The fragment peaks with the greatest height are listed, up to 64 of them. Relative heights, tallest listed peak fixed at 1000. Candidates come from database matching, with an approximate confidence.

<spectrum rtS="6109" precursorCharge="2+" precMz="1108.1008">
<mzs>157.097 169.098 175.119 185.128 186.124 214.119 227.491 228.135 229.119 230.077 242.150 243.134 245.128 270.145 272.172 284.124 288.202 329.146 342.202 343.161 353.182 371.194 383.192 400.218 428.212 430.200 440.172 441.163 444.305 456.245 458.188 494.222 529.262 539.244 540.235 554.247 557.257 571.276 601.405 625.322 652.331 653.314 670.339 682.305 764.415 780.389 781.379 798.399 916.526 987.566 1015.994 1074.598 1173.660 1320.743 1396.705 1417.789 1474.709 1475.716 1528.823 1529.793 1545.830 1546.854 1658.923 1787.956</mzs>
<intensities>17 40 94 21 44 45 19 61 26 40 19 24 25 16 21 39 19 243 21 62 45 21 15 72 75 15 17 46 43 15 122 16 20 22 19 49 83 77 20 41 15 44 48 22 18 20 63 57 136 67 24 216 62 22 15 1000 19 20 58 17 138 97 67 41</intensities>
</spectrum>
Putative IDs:
1) VDNVELQPFVSAPSMSIIIR (prob. 90%)
PTMs: none; Chemical formula: C99H163N25O30S; Precursor error: +6.9 ppm; Explained intensity: 82%; Bond coverage: 14 of 19; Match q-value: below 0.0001; Source protein: Lipoprotein (MXAN_1243, Q1DCX1); Measured neutral mass: 2214.187 Da; Stretches of unproven order: V1-N3, S14-M15, S16-I18
Fragment annotation: y1 +R = 175.119; y2 +I = 288.202; y5 +SII = 601.405; y8 +PSM = 916.526; y9 +A = 987.566; y10 +S = 1074.598; y11 +V = 1173.660; y12 +F = 1320.743; y13 +P = 1417.789; y14 +Q = 1545.830; y15 +L = 1658.923; y16 +E = 1787.956; b3 +VDN = 329.146; b4 +V = 428.212; b5 +E = 557.257; b6 +L = 670.339; b7 +Q = 798.399; b13 = 1396.705; y14-17 = 1528.823; y14-18^2 = 764.415; b5-18 = 539.244; b5-17 = 540.235; b6-18 = 652.331; b6-17 = 653.314; b7-18 = 780.389; b7-17 = 781.379; a4 = 400.218; a5 = 529.262; internal AP = 169.098; internal NV-28 = 186.124; internal NV = 214.119; internal VE = 229.119; internal DN = 230.077; internal LQ = 242.150; internal EL = 243.134; internal PF = 245.128; internal VEL = 342.202; internal NVE = 343.161; internal ELQ-18 = 353.182; internal ELQ = 371.194; internal NVEL = 456.245; internal DNVE = 458.188

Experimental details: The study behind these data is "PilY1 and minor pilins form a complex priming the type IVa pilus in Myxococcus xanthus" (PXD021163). The biological source of the sample is Myxococcus xanthus DK 1622. Sample details: strain: DK1622 derivative. Proteolysis: trypsin. The experiment used Q Exactive as its mass spectrometer.